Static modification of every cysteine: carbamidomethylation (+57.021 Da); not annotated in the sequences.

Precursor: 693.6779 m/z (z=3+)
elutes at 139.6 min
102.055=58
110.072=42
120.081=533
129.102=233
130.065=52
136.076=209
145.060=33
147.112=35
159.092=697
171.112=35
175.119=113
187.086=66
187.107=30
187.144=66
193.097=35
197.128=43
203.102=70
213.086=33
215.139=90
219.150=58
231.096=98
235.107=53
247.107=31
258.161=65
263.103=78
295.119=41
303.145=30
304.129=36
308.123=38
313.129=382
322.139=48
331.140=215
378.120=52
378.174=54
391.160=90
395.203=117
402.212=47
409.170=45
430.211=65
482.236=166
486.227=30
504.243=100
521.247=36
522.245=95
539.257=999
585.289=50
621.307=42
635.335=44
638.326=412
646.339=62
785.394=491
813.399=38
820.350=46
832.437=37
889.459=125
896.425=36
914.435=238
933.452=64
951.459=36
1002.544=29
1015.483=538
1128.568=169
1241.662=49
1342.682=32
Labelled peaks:
175.119: y1 +R
395.203: y3 +GY
482.236: y4 +S
539.257: y5 +G
638.326: y6 +V
785.394: y7 +F
914.435: y8 +E
1015.483: y9 +T
1128.568: y10 +I
1241.662: y11 +L
145.060: b2 +GS
331.140: b3 +W
430.211: b4 +V
951.459: b9
378.174: y3-NH3
521.247: y5-H2O
896.425: y8-H2O
313.129: b3-H2O
933.452: b9-H2O
303.145: a3
402.212: a4
187.107: int. VS
187.144: int. TL-CO
197.128: int. TL-H2O
203.102: int. TE-CO
213.086: int. TE-H2O
215.139: int. TL
231.096: int. TE
304.129: int. GYT-H2O
308.123: int. SGY
322.139: int. GYT
409.170: int. SGYT
102.055: immonium E
120.081: immonium F
136.076: immonium Y
159.092: immonium W
First choice: GSWVSGYTLITEFVGSGYR
Estimated confidence: very strong, 99%
Error: +0.5 ppm
Explained intensity: 79%
Backbone bonds with an ion: 13 of 18
From protein: Solute carrier family 22 member 1 (Slc22a1, O08966)
Protein positions: 216-234
Organism: Mus musculus
Measured neutral mass: 2078.012 Da
Order taken from the database: G1-S2, S5-T8, G17-Y18

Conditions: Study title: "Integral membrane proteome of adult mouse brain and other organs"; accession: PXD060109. This one is from Mus musculus. Cleaved with trypsin.